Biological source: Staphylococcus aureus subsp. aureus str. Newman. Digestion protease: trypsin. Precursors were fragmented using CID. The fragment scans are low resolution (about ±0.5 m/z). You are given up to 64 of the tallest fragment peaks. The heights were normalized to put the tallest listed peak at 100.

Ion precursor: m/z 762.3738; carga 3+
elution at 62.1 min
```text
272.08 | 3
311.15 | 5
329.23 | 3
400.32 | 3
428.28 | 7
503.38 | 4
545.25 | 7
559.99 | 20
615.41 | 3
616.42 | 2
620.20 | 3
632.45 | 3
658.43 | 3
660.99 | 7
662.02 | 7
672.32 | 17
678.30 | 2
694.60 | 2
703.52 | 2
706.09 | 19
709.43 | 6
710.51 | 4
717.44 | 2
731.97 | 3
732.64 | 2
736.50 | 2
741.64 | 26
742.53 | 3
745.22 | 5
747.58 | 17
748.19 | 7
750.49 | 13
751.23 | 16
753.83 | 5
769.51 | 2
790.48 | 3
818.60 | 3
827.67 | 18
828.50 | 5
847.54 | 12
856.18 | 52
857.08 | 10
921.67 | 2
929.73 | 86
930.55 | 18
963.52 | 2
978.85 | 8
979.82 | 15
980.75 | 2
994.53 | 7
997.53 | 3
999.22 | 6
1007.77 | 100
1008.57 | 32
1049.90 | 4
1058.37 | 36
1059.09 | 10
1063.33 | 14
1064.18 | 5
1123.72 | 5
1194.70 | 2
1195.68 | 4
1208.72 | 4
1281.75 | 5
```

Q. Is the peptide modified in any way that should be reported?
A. Yes. The peptide carries the following: carbamidomethylation on the N-terminus.

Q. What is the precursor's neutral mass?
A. A neutral mass of 2284.100 Da follows from (m/z − 1.00728) × 3.

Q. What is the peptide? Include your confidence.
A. (cam)-LTGVFGHPVSDRENSMTAGPR
Estimated confidence: highly likely
Could also be: nothing close

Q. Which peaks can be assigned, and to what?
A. 400.32 y4 | 428.28 b4 | 559.99 y10^2 | 660.99 y12^2 | 672.32 y19^3 or b19^3 | 706.09 y20^3 | 751.23 b7-18 | 769.51 b7 | 827.67 y15^2 or b15^2 | 856.18 y16^2 | 929.73 y17^2 | 1007.77 y19^2 or b19^2 | 1058.37 y20^2

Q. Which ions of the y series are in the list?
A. y4, y10, y12, y16, y17 and y20.